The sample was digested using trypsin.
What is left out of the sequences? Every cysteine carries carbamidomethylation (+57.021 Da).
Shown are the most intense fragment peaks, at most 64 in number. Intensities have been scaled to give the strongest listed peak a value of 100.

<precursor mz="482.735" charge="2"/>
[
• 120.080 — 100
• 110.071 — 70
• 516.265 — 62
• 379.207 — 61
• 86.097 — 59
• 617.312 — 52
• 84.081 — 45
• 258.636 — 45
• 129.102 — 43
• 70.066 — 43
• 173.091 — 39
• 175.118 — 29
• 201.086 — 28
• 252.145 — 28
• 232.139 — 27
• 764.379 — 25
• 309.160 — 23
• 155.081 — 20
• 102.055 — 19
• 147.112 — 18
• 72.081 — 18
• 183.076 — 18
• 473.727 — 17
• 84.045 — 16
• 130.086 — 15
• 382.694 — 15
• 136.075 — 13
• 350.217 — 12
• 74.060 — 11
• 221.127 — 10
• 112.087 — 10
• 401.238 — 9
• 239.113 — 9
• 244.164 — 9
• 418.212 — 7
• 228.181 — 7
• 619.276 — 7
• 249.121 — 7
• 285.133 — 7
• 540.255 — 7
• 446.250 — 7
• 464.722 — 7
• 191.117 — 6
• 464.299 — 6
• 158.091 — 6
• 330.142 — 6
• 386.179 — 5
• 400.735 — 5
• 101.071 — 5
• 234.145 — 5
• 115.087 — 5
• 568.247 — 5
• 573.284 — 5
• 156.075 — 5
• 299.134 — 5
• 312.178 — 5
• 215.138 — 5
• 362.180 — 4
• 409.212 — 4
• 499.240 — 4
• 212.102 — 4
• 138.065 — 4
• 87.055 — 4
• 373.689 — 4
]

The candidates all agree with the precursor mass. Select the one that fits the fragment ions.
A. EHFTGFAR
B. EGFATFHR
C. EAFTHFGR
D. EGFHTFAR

The answer is C. b and y ion matches: 2 for A, 3 for B, 11 for C and 2 for D.

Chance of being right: 0.99
What each peak is: 120.080 imm. F; 110.071 imm. H; 516.265 y4; 379.207 y3; 617.312 y5; 258.636 y4^2; 173.091 a2; 175.118 y1; 201.086 b2; 232.139 y2; 764.379 y6; 309.160 y5^2; 102.055 a1; 183.076 b2-H2O; 473.727 parent-H2O^2; 84.045 imm. E-H2O; 382.694 y6^2; 74.060 imm. T; 221.127 FT-CO internal; 112.087 imm. R-NH3; 239.113 TH internal; 418.212 y7^2; 249.121 FT internal; 285.133 HF internal; 158.091 y1-NH3; 330.142 b3-H2O; 386.179 FTH internal; 568.247 b5-H2O; 362.180 y3-NH3; 499.240 y4-NH3; 373.689 y6-H2O^2